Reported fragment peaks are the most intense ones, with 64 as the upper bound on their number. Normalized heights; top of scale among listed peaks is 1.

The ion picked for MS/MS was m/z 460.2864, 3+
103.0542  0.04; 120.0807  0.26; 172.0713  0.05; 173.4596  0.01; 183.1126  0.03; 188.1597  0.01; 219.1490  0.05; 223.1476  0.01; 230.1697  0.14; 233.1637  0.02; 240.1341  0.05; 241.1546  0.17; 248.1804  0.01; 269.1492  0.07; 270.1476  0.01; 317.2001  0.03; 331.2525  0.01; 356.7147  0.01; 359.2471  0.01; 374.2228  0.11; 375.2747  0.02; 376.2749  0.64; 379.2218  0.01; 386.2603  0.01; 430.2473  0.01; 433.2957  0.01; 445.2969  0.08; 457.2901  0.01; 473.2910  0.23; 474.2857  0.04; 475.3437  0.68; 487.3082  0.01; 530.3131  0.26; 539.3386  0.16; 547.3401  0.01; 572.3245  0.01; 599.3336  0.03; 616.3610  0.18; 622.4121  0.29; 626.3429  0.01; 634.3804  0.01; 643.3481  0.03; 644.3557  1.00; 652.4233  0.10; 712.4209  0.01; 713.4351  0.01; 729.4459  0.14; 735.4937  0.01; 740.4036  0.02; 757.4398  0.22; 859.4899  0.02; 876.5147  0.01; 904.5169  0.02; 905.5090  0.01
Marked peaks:
376.2749: y1+
475.3437: y2+
622.4121: y3+
735.4937: y4+
317.2001: b1+
374.2228: b2+
473.2910: b3+
530.3131: b4+
644.3557: b5+
757.4398: b6+
359.2471: y1-NH3+
626.3429: b5-H2O+
445.2969: a3+
616.3610: a5+
729.4459: a6+
172.0713: int(GN)
120.0807: imm(F)
230.1697: whole tag
Candidate peptides:
1) (tmt)-SGVGNLFVK(tmt) (prob. 99%)
Mass error: -0.9 ppm | Bond coverage: 8 of 8 | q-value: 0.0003

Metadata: Material from Arabidopsis thaliana was analysed. Experimental condition: material: seedling. Enzyme used for proteolysis: trypsin. Setup: Q Exactive, HCD.